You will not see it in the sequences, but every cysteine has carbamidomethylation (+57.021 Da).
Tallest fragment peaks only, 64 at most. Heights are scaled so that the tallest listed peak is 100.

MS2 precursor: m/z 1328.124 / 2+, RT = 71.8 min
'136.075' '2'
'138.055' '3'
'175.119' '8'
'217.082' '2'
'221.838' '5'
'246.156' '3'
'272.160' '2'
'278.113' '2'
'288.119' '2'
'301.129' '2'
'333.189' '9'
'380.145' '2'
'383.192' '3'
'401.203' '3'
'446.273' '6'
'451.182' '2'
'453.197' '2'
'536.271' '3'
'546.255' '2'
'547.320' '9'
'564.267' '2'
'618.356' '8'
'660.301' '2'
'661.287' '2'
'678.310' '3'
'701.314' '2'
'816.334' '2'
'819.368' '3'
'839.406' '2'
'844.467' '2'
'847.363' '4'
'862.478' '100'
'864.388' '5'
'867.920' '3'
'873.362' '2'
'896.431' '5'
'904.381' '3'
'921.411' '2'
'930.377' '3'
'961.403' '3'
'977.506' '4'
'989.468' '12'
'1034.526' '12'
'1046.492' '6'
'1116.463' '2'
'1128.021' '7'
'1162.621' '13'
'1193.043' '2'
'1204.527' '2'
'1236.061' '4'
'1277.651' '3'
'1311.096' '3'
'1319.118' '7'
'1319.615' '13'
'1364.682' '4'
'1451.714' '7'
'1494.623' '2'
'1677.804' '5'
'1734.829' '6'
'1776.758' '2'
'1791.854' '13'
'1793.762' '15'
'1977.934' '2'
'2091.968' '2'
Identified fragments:
136.075 → immonium Y
175.119 → y1
217.082 → internal SE
246.156 → y2
272.160 → b3
278.113 → internal YN
288.119 → internal ASE
301.129 → internal NW
333.189 → y3
380.145 → internal SEY
383.192 → b4-H2O
401.203 → b4
446.273 → y4
451.182 → internal ASEY
536.271 → a5
546.255 → b5-H2O
547.320 → y5
564.267 → b5
618.356 → y6
660.301 → b6-H2O
661.287 → b6-NH3
678.310 → b6
839.406 → y16(2+)
844.467 → y8-H2O
847.363 → b7-NH3
862.478 → y8
864.388 → b7
867.920 → y17(2+)
896.431 → y18(2+)
904.381 → b8-NH3
921.411 → b8
961.403 → b9-NH3
977.506 → y9
989.468 → y19(2+)
1034.526 → y10
1046.492 → y20(2+)
1128.021 → y21(2+)
1162.621 → y11
1204.527 → b11
1236.061 → y23(2+)
1277.651 → y12
1319.118 → parent-H2O(2+)
1319.615 → parent-NH3(2+)
1364.682 → y13
1451.714 → y14
1677.804 → y16
1734.829 → y17
1791.854 → y18
1793.762 → b17
1977.934 → y19
2091.968 → y20
Putative peptide: LASEYNWGGPESSDKGDPFATLSAR (prob. 99%)
Mods: none
Molecular formula: C116H171N31O41
Calculated monoisotopic mass: 2654.2249 Da
Protein: N-terminal kinase-like protein (SCYL1, Q96KG9)
Location: 721-745
Organism: Homo sapiens

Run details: Biological source: Homo sapiens. Recorded for this sample: material: kidney tissue; method: LC-MS/MS, Q Exactive HF. The proteins had been digested by trypsin. Peptides were fragmented with HCD.